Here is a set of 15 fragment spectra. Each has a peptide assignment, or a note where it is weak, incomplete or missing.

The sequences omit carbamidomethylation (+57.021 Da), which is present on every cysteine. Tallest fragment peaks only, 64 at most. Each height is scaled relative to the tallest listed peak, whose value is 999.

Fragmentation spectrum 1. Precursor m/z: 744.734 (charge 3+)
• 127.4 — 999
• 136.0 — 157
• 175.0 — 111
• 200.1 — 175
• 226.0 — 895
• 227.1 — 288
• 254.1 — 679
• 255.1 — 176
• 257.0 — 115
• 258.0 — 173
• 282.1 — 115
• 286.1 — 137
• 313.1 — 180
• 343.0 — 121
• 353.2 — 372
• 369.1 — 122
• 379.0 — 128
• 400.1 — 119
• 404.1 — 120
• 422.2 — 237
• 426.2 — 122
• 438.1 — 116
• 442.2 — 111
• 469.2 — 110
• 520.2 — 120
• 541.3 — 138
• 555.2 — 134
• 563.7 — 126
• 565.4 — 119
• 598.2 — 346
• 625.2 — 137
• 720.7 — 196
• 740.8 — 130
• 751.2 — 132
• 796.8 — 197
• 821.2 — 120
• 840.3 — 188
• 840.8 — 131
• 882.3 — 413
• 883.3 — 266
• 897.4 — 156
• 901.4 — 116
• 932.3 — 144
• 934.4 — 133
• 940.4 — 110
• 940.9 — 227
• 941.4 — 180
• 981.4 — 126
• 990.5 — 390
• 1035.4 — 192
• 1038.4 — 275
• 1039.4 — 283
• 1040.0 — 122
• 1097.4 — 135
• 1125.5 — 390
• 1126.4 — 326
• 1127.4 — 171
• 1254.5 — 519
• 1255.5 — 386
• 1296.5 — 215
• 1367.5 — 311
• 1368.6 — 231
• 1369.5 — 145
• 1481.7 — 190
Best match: unknown

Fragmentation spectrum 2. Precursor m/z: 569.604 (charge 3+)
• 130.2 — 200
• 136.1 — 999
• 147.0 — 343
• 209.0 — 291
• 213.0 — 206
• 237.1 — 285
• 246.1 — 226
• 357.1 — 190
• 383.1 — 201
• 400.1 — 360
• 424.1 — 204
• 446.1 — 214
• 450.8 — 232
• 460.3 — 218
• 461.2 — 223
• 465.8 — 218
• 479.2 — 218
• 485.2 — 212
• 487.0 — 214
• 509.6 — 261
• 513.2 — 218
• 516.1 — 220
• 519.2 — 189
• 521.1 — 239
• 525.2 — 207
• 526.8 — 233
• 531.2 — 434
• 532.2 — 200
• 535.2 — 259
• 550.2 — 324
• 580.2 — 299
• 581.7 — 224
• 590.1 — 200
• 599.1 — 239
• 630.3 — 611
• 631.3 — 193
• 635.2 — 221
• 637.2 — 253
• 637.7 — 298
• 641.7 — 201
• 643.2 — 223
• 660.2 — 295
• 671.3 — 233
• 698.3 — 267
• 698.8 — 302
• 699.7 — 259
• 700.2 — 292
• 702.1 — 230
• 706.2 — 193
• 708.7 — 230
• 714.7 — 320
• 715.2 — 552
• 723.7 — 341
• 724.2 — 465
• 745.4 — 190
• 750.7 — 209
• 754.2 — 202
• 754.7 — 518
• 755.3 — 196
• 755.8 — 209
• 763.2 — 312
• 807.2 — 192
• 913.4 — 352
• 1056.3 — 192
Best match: not identified

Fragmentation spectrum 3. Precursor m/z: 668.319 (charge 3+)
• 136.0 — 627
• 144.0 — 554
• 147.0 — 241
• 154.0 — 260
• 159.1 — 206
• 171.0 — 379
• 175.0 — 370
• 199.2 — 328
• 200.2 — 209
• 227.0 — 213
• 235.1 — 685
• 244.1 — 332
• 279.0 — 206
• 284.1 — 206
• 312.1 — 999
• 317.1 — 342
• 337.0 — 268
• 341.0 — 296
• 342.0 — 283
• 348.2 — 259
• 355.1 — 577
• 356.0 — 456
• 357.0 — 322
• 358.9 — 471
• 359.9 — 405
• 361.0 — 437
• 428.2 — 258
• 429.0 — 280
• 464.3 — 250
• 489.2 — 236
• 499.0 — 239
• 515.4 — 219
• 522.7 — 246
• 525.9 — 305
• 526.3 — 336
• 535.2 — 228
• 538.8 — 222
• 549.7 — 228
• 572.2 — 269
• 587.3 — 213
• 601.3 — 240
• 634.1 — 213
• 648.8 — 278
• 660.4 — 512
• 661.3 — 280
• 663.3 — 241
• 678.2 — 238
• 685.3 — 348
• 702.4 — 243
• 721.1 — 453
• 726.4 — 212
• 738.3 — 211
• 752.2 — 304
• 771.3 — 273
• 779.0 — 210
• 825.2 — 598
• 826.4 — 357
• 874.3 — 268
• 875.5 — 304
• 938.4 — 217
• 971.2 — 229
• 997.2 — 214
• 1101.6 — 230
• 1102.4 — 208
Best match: no confident match

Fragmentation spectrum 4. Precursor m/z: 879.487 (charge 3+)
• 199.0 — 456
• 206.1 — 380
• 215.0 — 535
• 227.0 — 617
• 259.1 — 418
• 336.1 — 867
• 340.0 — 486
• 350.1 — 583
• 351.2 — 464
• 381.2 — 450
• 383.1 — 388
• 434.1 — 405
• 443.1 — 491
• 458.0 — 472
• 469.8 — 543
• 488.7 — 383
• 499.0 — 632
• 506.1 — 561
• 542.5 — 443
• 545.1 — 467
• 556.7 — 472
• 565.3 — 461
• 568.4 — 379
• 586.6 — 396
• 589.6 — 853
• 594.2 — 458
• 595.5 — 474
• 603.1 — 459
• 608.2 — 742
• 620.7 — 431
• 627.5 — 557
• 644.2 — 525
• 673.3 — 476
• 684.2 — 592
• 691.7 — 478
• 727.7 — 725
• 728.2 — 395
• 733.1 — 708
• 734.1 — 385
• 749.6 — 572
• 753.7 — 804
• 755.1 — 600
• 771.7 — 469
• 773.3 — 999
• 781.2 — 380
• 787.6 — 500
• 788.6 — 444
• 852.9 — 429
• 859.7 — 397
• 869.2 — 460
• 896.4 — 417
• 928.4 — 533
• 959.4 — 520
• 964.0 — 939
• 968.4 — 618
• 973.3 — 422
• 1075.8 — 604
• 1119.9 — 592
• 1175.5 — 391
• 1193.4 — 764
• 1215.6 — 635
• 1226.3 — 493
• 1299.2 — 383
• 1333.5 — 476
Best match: no peptide assigned

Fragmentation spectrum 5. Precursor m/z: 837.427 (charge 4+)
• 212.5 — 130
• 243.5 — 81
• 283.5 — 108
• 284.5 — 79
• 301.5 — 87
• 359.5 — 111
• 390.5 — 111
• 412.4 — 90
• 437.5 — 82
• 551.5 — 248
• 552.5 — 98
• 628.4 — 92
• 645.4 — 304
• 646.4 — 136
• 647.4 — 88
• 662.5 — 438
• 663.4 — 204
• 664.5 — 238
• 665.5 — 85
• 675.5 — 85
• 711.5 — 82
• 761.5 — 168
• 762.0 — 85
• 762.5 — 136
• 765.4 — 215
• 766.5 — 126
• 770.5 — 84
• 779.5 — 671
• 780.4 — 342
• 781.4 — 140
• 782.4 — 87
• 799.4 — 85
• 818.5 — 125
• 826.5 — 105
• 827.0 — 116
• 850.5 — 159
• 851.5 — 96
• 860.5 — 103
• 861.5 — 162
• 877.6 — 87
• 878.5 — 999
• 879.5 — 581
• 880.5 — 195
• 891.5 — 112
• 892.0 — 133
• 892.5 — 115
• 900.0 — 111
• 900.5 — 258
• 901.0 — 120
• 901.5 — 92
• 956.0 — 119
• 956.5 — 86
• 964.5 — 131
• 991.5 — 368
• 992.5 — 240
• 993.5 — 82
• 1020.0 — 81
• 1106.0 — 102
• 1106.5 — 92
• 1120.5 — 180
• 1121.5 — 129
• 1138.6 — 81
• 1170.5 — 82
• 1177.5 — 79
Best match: none found

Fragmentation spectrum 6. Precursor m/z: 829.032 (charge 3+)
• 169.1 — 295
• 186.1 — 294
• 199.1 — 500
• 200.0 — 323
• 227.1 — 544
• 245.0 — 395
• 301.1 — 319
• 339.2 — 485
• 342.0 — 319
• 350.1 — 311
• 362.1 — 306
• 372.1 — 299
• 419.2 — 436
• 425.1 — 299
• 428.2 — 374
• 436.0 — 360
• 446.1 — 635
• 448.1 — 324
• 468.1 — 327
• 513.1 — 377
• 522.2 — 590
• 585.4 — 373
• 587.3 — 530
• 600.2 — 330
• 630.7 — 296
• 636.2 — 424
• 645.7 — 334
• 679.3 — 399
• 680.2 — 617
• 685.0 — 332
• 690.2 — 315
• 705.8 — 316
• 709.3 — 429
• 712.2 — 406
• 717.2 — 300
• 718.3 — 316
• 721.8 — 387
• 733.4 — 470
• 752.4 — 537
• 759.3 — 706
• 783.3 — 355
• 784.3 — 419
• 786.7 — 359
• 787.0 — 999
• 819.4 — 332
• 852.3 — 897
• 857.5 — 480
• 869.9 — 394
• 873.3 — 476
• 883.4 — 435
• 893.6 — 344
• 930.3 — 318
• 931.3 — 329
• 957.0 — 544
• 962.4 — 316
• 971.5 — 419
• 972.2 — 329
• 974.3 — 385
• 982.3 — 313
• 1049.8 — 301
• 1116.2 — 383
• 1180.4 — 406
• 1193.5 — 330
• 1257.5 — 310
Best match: VNSMVSDIDM[+15.9949]FDANFFNYSPR (about even); or VNSM[+15.9949]VSDIDMFDANFFNYSPR (about even)
The site of the modification is ambiguous.
Labelled peaks, taking the likeliest candidate: 186.1 is a2, 301.1 is b3, 522.2 is y4, 636.2 is y5, 733.4 is b7, 783.3 is y6, 852.3 is b15²⁺, 930.3 is y7, 982.3 is b17²⁺, 1193.5 is y20²⁺

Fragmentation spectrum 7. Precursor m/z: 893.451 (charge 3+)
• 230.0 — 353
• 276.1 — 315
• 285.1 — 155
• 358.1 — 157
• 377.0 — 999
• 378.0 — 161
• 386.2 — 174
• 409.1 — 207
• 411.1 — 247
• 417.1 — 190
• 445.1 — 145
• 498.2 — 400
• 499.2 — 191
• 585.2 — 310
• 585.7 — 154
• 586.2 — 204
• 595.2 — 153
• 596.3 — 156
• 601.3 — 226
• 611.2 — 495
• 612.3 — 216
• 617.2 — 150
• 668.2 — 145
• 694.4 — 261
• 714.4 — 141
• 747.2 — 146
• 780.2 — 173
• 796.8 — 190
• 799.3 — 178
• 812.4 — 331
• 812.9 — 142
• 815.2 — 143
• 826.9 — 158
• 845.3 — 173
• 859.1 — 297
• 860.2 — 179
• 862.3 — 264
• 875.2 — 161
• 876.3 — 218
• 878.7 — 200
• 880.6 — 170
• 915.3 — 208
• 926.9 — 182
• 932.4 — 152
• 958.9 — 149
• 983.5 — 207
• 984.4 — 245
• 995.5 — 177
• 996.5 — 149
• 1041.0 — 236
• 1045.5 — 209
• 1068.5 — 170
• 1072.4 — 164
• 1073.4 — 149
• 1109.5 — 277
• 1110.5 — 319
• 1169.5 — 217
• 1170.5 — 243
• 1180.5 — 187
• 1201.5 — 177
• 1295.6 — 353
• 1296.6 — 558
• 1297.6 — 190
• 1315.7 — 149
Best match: no confident match

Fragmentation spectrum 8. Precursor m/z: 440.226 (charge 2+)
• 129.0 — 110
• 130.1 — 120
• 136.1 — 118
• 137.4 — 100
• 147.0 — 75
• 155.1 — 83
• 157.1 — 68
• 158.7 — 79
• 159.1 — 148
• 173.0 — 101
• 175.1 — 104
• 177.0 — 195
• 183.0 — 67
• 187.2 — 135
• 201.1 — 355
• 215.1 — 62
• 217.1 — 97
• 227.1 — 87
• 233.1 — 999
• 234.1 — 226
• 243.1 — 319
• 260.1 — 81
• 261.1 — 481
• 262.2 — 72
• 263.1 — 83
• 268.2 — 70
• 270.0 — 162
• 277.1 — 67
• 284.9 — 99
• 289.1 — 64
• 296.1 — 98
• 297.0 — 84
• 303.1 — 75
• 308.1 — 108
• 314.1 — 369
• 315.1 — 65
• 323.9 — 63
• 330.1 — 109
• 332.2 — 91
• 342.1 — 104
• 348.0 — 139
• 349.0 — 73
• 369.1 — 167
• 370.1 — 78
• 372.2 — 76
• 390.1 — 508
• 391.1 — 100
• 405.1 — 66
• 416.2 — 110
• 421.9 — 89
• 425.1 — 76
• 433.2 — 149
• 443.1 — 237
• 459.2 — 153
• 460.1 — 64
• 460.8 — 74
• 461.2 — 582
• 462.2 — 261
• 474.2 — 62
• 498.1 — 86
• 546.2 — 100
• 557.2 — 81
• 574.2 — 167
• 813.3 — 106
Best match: FIEAIEAS (about even)
Labelled peaks: 177.0 is y2, 233.1 is a2, 243.1 is b2-H2O, 261.1 is b2, 289.1 is y3-NH3, 372.2 is b3-H2O, 390.1 is b3, 391.1 is b3 M+1, 433.2 is a4, 443.1 is b4-H2O, 461.2 is b4, 574.2 is b5

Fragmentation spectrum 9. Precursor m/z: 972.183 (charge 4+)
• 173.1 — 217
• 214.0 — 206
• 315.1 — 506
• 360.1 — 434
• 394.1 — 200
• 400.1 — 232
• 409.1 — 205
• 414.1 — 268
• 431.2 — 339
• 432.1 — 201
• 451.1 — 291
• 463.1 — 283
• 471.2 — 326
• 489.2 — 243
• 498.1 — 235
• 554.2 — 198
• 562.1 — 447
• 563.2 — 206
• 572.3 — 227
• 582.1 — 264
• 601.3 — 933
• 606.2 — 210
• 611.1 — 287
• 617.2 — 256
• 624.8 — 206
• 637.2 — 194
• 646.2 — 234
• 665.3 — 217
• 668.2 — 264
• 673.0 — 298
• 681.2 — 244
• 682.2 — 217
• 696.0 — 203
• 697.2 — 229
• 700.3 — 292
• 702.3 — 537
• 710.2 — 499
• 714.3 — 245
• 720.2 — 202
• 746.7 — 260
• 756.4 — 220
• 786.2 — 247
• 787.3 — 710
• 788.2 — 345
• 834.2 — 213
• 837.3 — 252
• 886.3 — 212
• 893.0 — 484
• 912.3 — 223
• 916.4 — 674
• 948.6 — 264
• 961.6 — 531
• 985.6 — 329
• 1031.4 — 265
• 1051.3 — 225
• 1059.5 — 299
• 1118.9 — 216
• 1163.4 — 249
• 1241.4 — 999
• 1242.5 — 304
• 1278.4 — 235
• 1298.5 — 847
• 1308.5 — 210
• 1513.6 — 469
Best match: none found

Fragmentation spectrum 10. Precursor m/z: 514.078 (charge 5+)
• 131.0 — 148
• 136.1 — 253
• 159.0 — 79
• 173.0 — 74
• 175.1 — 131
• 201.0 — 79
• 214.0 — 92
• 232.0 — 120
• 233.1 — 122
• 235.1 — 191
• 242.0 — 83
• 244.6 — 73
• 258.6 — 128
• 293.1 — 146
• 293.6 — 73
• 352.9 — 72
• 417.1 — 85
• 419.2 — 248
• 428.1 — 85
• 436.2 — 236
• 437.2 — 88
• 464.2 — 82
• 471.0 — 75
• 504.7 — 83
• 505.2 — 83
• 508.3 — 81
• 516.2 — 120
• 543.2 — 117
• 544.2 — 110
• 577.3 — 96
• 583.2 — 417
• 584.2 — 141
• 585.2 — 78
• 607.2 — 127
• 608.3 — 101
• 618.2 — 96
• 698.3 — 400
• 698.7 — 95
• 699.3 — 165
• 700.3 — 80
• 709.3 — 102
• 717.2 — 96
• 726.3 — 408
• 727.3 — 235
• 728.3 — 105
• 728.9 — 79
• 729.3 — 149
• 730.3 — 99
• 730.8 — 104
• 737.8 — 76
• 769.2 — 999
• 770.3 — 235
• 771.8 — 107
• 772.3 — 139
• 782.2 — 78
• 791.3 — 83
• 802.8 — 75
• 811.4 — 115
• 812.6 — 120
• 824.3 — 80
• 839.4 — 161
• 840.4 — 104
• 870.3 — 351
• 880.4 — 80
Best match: unassigned

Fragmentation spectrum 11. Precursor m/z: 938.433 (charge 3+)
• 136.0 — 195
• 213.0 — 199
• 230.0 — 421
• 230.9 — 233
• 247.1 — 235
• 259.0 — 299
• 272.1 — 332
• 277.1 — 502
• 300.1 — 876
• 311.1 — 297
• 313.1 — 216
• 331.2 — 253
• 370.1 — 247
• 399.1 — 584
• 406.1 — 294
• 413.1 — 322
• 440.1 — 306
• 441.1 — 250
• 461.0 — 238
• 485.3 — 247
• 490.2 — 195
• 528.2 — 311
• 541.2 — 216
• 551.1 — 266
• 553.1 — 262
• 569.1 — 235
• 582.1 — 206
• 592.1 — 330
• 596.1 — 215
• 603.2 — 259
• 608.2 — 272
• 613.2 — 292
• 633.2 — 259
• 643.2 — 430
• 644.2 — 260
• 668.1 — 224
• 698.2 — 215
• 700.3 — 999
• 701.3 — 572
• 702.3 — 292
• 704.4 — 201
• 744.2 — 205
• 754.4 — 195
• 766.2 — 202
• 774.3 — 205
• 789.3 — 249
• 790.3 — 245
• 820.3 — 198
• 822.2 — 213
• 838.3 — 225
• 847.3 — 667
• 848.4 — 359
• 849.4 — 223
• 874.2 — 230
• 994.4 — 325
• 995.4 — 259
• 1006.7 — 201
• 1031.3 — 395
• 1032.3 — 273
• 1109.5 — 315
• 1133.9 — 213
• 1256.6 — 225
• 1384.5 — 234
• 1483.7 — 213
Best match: none found

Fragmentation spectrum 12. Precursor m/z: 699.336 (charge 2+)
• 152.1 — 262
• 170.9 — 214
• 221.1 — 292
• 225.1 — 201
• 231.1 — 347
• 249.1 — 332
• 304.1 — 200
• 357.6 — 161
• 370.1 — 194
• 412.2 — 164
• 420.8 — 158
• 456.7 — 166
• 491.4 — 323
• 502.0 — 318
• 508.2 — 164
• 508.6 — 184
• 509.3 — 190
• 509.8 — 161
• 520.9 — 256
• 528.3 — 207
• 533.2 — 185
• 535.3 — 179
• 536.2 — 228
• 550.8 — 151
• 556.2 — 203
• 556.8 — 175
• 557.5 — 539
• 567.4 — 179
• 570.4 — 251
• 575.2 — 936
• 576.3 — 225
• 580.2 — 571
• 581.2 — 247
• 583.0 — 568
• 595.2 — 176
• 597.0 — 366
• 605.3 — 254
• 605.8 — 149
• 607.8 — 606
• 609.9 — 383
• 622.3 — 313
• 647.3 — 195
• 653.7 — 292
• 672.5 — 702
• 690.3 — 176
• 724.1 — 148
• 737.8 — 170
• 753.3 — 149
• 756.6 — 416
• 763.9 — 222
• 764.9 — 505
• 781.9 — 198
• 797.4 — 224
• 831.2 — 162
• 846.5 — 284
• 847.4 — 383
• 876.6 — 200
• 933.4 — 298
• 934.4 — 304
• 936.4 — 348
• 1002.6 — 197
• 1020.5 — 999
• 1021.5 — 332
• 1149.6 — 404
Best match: FTESSGTISNAAGR (highly likely)
Labelled peaks: 221.1 is a2, 231.1 is b2-H2O, 249.1 is b2, 575.2 is y6, 576.3 is y6 M+1, 690.3 is p-H2O²⁺, 846.5 is y9, 933.4 is y10, 1020.5 is y11, 1021.5 is y11 M+1, 1149.6 is y12

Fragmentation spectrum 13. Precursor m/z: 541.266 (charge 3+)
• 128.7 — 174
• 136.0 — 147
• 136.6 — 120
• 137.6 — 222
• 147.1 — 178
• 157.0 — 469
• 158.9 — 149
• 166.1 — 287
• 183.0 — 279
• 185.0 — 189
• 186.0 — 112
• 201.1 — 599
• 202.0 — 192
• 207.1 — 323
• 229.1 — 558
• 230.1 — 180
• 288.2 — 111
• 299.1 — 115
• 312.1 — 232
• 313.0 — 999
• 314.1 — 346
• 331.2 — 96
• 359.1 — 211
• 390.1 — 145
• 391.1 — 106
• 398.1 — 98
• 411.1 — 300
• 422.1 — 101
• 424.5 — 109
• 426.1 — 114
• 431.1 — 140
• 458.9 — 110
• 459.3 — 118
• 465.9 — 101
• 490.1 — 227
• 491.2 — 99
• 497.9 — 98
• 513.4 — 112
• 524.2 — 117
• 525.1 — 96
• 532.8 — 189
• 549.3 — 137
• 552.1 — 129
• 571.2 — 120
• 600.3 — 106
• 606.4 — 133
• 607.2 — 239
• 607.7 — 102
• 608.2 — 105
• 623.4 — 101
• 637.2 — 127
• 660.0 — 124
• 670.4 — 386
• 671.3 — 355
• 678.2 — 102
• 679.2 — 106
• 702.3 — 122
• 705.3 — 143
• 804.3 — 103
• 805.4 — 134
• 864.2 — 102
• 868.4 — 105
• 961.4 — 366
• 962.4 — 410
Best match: unidentified

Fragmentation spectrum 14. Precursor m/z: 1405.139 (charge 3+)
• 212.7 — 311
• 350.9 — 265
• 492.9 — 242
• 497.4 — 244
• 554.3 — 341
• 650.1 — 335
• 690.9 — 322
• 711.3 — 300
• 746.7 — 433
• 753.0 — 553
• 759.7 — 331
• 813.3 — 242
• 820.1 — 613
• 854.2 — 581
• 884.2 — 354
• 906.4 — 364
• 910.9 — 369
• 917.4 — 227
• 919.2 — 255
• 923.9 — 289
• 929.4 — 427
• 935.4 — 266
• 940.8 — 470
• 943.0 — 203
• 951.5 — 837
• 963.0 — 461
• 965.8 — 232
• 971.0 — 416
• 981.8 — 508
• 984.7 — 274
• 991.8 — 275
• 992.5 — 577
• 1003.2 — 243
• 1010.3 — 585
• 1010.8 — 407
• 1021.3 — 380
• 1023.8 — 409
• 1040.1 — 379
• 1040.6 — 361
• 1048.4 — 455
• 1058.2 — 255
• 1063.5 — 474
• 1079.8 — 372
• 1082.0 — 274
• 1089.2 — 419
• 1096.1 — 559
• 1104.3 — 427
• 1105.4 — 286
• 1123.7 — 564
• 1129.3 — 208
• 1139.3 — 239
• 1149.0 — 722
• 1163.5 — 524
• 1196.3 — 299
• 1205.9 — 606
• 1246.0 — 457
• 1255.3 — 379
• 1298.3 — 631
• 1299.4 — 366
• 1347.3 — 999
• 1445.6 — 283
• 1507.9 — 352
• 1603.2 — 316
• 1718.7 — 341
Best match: no reliable match

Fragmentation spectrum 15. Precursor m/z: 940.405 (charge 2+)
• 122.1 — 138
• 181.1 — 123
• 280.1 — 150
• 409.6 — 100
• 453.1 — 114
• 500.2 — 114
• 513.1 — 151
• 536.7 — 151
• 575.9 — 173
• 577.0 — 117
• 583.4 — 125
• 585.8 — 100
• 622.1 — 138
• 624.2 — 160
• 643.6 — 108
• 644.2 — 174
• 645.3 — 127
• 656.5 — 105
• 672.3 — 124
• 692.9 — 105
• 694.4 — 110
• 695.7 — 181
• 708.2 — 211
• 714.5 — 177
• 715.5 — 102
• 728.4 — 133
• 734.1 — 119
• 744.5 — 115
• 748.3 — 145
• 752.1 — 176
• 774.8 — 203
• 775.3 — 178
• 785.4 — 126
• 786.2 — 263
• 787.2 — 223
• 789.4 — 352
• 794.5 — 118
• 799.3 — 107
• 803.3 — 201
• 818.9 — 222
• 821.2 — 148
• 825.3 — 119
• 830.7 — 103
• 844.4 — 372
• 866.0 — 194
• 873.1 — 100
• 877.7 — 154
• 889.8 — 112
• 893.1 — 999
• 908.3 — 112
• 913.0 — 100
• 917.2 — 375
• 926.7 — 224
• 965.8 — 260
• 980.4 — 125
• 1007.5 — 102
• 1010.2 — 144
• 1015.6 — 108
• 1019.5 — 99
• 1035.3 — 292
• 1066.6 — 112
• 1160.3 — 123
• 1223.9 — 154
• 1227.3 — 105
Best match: not identified

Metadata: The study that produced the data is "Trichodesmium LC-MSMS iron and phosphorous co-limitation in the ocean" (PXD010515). Organism of origin: Trichodesmium erythraeum IMS101. Sample details: strain: IMS101. Proteins were cut into peptides with trypsin. MS instrument: Orbitrap Fusion. Fragments were measured at unit resolution, so match them within 0.5 m/z.